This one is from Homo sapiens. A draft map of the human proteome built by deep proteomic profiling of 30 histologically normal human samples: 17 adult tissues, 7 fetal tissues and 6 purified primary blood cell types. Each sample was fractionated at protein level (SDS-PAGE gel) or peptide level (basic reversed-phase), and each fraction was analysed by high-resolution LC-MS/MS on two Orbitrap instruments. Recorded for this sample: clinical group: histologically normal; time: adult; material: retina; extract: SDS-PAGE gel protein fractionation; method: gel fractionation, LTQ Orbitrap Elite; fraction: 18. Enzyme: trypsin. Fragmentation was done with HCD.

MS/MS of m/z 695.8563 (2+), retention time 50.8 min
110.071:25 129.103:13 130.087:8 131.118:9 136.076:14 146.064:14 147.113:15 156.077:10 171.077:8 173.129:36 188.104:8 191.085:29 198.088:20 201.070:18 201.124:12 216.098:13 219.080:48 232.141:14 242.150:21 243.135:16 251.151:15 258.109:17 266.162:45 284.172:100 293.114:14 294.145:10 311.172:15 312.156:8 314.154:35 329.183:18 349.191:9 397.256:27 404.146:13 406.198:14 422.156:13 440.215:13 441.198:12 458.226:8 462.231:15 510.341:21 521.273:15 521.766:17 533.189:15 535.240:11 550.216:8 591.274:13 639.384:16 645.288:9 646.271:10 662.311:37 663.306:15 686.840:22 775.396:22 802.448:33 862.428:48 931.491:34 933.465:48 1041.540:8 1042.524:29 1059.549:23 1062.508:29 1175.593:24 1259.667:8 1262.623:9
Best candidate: MSIQEYELIHK
Confidence: 99%
Other contenders: none close
Mods: none
Formula: C62H99N15O19S
Theoretical neutral mass: 1389.6962 Da
Mass error: +1.3 ppm
Fragment assignments: 110.071 (imm H); 129.103 (y1-H2O); 130.087 (y1-NH3); 136.076 (imm Y); 147.113 (y1); 173.129 (int(SI-CO)); 191.085 (a2); 201.070 (b2-H2O); 201.124 (int(SI)); 219.080 (b2); 242.150 (int(IQ)); 243.135 (int(EL)); 251.151 (int(IH)); 258.109 (int(QE)); 266.162 (y2-H2O); 284.172 (y2); 293.114 (int(EY)); 311.172 (int(SIQ-H2O)); 314.154 (b3-H2O); 329.183 (int(SIQ)); 397.256 (y3); 404.146 (int(EYE-H2O)); 406.198 (int(YEL)); 422.156 (int(EYE)); 458.226 (int(SIQE)); 510.341 (y4); 521.273 (y8-H2O^2); 521.766 (y8-NH3^2); 535.240 (int(EYEL)); 550.216 (int(QEYE)); 639.384 (y5); 802.448 (y6); 931.491 (y7); 1041.540 (y8-H2O); 1042.524 (y8-NH3); 1059.549 (y8); 1259.667 (y10)